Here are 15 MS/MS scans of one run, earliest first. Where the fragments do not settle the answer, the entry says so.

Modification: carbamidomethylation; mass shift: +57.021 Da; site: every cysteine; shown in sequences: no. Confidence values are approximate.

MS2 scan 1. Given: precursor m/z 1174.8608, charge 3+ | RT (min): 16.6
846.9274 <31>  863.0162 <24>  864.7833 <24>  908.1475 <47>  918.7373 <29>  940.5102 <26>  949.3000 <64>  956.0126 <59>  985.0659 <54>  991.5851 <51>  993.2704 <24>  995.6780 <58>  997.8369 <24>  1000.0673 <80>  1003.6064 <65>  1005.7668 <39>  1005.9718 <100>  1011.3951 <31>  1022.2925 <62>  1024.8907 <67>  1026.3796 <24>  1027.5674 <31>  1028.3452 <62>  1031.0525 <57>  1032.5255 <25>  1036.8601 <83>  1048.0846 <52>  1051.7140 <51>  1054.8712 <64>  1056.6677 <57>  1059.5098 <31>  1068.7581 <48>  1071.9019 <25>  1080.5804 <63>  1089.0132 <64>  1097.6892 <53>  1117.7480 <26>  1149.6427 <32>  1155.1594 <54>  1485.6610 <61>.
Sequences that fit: no reliable match

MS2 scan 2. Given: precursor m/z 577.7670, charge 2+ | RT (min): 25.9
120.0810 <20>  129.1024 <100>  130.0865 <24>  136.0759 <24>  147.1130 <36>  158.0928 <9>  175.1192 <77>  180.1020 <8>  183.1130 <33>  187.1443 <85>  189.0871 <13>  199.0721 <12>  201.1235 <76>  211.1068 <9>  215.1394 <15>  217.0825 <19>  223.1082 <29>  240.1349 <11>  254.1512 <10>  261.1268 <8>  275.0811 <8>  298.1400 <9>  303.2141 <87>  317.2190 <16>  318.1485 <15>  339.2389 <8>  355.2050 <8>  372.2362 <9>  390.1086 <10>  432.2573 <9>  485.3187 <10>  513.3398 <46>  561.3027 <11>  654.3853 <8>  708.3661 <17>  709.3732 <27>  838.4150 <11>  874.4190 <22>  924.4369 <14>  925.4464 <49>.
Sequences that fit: unassigned

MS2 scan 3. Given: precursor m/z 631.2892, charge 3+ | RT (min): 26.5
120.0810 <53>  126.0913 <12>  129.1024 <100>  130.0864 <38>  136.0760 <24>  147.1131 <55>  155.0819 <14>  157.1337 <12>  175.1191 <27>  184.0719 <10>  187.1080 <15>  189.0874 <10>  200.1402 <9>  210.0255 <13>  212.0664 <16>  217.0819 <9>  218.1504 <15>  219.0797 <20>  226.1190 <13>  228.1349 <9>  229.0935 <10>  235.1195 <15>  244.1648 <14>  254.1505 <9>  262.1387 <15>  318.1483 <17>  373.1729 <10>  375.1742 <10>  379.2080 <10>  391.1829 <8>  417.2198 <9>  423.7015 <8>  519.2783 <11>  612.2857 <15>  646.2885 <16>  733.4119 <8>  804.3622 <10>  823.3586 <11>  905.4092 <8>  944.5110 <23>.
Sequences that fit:
1. NNSEQAEEEQTLKEDK, 0.90
Protein: RNA-binding protein KhpB (khpB, Q73JM2)
Peaks accounted for:
120.0810 <53>(unknown)  126.0913 <12>(unknown)  129.1024 <100>(y1-H2O+)  130.0864 <38>(y1-NH3+)  136.0760 <24>(unknown)  147.1131 <55>(y1+)  155.0819 <14>(unknown)  157.1337 <12>(unknown)  175.1191 <27>(unknown)  184.0719 <10>(unknown)  187.1080 <15>(unknown)  189.0874 <10>(unknown)  200.1402 <9>(unknown)  210.0255 <13>(unknown)  212.0664 <16>(b2-NH3+)  217.0819 <9>(unknown)  218.1504 <15>(unknown)  219.0797 <20>(unknown)  226.1190 <13>(unknown)  228.1349 <9>(unknown)  229.0935 <10>(b2+)  235.1195 <15>(unknown)  244.1648 <14>(unknown)  254.1505 <9>(unknown)  262.1387 <15>(y2+)  318.1483 <17>(unknown)  373.1729 <10>(y3-H2O+)  375.1742 <10>(unknown)  379.2080 <10>(unknown)  391.1829 <8>(y3+)  417.2198 <9>(unknown)  423.7015 <8>(unknown)  519.2783 <11>(y4+)  612.2857 <15>(unknown)  646.2885 <16>(unknown)  733.4119 <8>(y6+)  804.3622 <10>(unknown)  823.3586 <11>(unknown)  905.4092 <8>(unknown)  944.5110 <23>(unknown).

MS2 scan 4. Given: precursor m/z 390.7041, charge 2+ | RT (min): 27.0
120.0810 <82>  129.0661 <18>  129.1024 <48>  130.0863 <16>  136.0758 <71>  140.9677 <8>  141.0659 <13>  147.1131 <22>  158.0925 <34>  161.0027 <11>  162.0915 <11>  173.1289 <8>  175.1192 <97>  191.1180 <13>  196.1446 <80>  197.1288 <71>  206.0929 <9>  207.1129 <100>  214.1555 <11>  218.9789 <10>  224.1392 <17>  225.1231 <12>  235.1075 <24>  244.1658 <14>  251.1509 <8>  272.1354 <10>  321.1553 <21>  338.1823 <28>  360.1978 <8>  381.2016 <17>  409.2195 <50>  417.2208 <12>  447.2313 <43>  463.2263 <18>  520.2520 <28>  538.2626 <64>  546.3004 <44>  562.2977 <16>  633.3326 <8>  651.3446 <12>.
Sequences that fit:
1. SFVSANR, 0.65
2. something unlisted, 0.35
Peaks accounted for:
120.0810 <82>(Imm-F)  129.0661 <18>(unknown)  129.1024 <48>(unknown)  130.0863 <16>(unknown)  136.0758 <71>(unknown)  140.9677 <8>(unknown)  141.0659 <13>(unknown)  147.1131 <22>(unknown)  158.0925 <34>(y1-NH3+)  161.0027 <11>(unknown)  162.0915 <11>(unknown)  173.1289 <8>(unknown)  175.1192 <97>(y1+)  191.1180 <13>(unknown)  196.1446 <80>(unknown)  197.1288 <71>(unknown)  206.0929 <9>(unknown)  207.1129 <100>(a2+)  214.1555 <11>(unknown)  218.9789 <10>(unknown)  224.1392 <17>(unknown)  225.1231 <12>(unknown)  235.1075 <24>(b2+)  244.1658 <14>(unknown)  251.1509 <8>(unknown)  272.1354 <10>(y2-NH3+)  321.1553 <21>(unknown)  338.1823 <28>(y6-H2O++)  360.1978 <8>(y3+)  381.2016 <17>(unknown)  409.2195 <50>(unknown)  417.2208 <12>(unknown)  447.2313 <43>(y4+)  463.2263 <18>(unknown)  520.2520 <28>(unknown)  538.2626 <64>(unknown)  546.3004 <44>(y5+)  562.2977 <16>(unknown)  633.3326 <8>(unknown)  651.3446 <12>(unknown).

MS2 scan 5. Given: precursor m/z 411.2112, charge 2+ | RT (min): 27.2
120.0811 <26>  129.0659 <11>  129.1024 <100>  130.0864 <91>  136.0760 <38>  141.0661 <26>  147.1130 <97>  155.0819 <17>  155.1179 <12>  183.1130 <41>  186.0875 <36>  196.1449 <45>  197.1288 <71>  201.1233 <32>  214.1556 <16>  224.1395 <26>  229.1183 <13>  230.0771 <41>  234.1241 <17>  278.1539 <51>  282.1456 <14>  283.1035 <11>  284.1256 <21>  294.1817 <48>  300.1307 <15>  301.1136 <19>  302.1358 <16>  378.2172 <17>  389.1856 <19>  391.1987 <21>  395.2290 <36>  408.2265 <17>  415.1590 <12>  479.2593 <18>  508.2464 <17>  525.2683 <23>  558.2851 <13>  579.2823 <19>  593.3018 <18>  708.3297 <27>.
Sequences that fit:
1. LDNANFK, 0.98
Protein: Outer membrane hemin-binding protein A (TDE_2056, Q73L10)
Peaks accounted for:
120.0811 <26>(Imm-F)  129.0659 <11>(unknown)  129.1024 <100>(y1-H2O+)  130.0864 <91>(y1-NH3+)  136.0760 <38>(unknown)  141.0661 <26>(unknown)  147.1130 <97>(y1+)  155.0819 <17>(unknown)  155.1179 <12>(unknown)  183.1130 <41>(unknown)  186.0875 <36>(unknown)  196.1449 <45>(unknown)  197.1288 <71>(unknown)  201.1233 <32>(a2+)  214.1556 <16>(unknown)  224.1395 <26>(unknown)  229.1183 <13>(b2+)  230.0771 <41>(unknown)  234.1241 <17>(unknown)  278.1539 <51>(unknown)  282.1456 <14>(unknown)  283.1035 <11>(unknown)  284.1256 <21>(unknown)  294.1817 <48>(y2+)  300.1307 <15>(NAN internal)  301.1136 <19>(DNA internal)  302.1358 <16>(unknown)  378.2172 <17>(unknown)  389.1856 <19>(unknown)  391.1987 <21>(y3-NH3+)  395.2290 <36>(unknown)  408.2265 <17>(y3+)  415.1590 <12>(DNAN internal)  479.2593 <18>(y4+)  508.2464 <17>(unknown)  525.2683 <23>(unknown)  558.2851 <13>(unknown)  579.2823 <19>(unknown)  593.3018 <18>(y5+)  708.3297 <27>(y6+).

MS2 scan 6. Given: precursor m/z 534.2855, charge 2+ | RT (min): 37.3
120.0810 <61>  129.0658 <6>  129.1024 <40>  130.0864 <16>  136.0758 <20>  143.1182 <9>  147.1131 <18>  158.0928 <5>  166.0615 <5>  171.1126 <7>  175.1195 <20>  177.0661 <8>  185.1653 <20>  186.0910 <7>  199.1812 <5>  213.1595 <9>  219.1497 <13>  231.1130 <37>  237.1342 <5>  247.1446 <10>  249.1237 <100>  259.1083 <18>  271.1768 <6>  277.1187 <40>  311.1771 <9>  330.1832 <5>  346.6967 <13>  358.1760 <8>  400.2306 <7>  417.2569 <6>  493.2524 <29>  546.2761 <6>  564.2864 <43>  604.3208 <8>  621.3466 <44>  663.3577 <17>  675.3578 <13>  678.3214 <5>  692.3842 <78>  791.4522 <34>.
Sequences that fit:
1. EFVAGFNRK, 0.95
Protein: DNA helicase RecQ (recQ, Q73QW7)
Peaks accounted for:
120.0810 <61>(Imm-F)  129.0658 <6>(AG internal)  129.1024 <40>(y1-H2O+)  130.0864 <16>(y1-NH3+)  136.0758 <20>(unknown)  143.1182 <9>(VA-CO internal)  147.1131 <18>(y1+)  158.0928 <5>(unknown)  166.0615 <5>(unknown)  171.1126 <7>(VA internal)  175.1195 <20>(unknown)  177.0661 <8>(unknown)  185.1653 <20>(unknown)  186.0910 <7>(unknown)  199.1812 <5>(unknown)  213.1595 <9>(unknown)  219.1497 <13>(FV-CO internal)  231.1130 <37>(unknown)  237.1342 <5>(unknown)  247.1446 <10>(FV internal)  249.1237 <100>(a2+)  259.1083 <18>(b2-H2O+)  271.1768 <6>(unknown)  277.1187 <40>(b2+)  311.1771 <9>(y5++)  330.1832 <5>(unknown)  346.6967 <13>(y6++)  358.1760 <8>(b3-H2O+)  400.2306 <7>(y3-NH3+)  417.2569 <6>(y3+)  493.2524 <29>(unknown)  546.2761 <6>(unknown)  564.2864 <43>(unknown)  604.3208 <8>(y5-NH3+)  621.3466 <44>(y5+)  663.3577 <17>(unknown)  675.3578 <13>(y6-NH3+)  678.3214 <5>(unknown)  692.3842 <78>(y6+)  791.4522 <34>(y7+).

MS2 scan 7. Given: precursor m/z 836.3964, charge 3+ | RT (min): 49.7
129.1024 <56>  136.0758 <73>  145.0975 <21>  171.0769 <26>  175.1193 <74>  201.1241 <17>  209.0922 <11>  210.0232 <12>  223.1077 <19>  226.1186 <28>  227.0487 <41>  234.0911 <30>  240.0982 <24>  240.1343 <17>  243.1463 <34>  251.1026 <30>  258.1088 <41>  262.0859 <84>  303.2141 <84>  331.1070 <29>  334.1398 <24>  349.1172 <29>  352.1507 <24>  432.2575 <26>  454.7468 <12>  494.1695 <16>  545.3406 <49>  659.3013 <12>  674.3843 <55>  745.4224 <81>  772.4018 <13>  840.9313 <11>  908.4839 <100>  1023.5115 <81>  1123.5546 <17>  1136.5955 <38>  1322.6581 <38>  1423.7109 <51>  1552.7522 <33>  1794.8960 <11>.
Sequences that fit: no confident match

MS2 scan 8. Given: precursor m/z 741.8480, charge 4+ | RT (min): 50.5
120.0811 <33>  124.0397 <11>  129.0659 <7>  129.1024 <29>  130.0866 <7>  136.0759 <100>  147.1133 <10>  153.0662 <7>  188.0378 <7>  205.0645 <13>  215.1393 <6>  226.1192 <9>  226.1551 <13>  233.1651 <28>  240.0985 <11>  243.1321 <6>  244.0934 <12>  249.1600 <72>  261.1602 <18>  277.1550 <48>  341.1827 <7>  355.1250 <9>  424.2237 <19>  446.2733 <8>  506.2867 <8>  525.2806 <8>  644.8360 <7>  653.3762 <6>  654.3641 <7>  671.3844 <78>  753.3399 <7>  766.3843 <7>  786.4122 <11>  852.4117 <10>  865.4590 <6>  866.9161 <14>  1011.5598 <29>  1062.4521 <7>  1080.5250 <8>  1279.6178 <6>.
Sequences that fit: unassigned

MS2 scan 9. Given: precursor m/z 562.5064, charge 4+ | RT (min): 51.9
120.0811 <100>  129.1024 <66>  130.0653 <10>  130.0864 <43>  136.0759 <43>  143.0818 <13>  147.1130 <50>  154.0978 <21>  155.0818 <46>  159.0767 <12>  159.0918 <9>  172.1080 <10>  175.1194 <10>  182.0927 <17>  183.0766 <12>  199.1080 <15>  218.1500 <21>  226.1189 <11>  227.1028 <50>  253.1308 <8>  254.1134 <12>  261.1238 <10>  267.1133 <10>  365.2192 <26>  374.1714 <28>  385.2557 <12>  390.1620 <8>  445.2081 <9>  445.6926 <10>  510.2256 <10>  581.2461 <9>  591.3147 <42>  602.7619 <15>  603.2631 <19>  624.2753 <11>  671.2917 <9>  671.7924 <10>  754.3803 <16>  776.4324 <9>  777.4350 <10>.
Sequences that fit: no peptide assigned

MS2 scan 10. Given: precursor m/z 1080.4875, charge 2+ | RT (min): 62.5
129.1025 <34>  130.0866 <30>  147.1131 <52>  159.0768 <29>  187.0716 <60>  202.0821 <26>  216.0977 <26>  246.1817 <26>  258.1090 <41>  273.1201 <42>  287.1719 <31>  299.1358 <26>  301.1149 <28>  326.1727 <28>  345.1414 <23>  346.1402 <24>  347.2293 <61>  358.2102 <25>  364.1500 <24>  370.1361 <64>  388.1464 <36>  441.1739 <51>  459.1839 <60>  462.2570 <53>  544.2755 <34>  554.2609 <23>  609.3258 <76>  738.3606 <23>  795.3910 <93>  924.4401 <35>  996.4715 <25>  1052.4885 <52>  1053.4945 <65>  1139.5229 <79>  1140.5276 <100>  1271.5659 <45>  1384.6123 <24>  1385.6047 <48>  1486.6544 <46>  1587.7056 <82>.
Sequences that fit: unidentified
Seems to contain ions of: ADASGGITTNMSGAEGEFDTVK (2+, m/z 1079.49): y1+ at 147.1131 | b2+ at 187.0716 | y2+ at 246.1817 | b3+ at 258.1090 | b4+ at 345.1414 | y3+ at 347.2293 | b6+ at 459.1839 | y4+ at 462.2570 | y5+ at 609.3258 | y7+ at 795.3910 | y10+ at 1052.4885 | y11+ at 1139.5229 | y13+ at 1384.6123

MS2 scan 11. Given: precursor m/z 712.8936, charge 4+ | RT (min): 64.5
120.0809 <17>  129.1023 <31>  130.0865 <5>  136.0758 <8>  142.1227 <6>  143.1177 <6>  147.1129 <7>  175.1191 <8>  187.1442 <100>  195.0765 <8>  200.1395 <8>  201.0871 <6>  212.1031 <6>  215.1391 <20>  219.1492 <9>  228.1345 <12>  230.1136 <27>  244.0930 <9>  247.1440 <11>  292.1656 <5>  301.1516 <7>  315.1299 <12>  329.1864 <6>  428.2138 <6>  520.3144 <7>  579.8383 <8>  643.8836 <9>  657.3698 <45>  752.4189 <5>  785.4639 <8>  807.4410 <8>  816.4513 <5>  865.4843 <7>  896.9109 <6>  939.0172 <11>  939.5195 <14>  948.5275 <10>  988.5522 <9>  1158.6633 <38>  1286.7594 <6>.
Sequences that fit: unknown

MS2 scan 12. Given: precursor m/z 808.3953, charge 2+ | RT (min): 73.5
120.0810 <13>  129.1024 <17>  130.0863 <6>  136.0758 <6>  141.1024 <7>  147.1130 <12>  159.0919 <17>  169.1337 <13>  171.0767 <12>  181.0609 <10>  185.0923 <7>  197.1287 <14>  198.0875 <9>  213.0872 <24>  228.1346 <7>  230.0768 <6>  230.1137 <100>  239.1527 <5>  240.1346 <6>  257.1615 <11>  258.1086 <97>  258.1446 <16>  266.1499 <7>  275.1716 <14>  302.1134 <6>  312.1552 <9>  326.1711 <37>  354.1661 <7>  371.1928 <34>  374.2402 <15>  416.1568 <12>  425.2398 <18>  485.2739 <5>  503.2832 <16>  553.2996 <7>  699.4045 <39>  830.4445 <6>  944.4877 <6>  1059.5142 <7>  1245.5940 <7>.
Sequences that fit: unassigned

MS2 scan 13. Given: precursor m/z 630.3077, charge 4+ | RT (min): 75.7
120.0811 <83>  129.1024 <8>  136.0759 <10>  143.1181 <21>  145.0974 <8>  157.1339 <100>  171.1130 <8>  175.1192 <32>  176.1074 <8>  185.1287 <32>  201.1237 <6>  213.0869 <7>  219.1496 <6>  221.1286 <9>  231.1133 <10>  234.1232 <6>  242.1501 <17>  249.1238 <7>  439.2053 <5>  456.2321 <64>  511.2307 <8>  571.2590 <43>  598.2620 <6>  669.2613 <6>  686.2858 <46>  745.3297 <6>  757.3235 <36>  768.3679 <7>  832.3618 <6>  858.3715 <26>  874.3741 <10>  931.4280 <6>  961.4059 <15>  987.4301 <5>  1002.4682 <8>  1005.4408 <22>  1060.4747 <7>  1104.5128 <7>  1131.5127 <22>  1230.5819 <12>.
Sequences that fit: unidentified

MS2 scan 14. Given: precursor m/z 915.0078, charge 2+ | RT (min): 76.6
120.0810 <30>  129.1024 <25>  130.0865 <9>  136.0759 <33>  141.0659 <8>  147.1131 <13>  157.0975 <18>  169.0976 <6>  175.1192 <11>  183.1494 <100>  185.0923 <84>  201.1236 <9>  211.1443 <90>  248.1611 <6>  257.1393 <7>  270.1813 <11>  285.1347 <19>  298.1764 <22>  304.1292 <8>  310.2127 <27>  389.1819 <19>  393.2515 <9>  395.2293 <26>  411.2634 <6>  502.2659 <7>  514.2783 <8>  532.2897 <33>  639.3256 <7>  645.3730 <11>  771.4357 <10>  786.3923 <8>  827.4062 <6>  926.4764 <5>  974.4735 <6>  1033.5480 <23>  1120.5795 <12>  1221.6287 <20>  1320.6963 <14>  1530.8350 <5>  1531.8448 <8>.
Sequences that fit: unidentified

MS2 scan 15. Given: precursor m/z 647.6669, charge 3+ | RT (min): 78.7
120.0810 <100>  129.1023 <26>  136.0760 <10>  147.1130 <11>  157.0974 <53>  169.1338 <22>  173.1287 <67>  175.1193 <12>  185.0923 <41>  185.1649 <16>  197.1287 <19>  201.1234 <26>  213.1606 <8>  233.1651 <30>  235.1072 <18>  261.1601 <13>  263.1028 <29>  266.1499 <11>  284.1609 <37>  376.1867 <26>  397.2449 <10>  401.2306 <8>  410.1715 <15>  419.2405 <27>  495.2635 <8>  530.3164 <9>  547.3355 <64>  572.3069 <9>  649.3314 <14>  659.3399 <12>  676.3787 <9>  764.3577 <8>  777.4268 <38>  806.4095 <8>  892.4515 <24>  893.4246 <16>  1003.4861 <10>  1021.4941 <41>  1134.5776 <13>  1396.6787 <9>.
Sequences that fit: not identified

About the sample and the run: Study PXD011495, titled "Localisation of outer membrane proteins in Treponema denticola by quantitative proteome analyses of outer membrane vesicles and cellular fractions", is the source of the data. Sampled organism(s): Treponema denticola ATCC 35405. Digestion protease: trypsin. Instrument = Q Exactive; fragmentation = HCD.